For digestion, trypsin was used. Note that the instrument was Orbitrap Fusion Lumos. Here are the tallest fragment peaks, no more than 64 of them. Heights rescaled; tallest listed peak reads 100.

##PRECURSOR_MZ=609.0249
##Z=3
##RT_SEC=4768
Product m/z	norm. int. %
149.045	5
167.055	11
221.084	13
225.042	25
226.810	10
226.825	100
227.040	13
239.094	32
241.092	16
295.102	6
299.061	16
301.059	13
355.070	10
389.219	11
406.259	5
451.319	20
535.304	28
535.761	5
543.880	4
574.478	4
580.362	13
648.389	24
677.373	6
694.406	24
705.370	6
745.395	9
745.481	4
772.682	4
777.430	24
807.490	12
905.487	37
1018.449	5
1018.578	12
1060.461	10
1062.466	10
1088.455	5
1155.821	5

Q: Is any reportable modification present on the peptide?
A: Yes, as follows: a TMTpro tag on the N-terminus and a TMTpro tag on K10.

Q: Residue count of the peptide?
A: A total of 10 residues.

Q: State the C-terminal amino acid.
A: Lysine, symbol K.

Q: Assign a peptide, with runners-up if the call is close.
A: [TMTpro]-TELEQLINEK[TMTpro]
ID confidence: firm, 99%

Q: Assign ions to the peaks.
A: 406.26: b1 | 451.32: y1 | 535.30: b2 | 580.36: y2 | 648.39: b3 | 677.37: y3-17 | 694.41: y3 | 777.43: b4 | 807.49: y4 | 905.49: b5 | 1018.58: b6

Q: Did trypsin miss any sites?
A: Missed cleavages: none.

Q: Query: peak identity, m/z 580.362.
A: m/z 580.362 = y2; the last 2 residues (EK), charge 1+.

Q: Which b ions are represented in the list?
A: b1, b2, b3, b4, b5 and b6.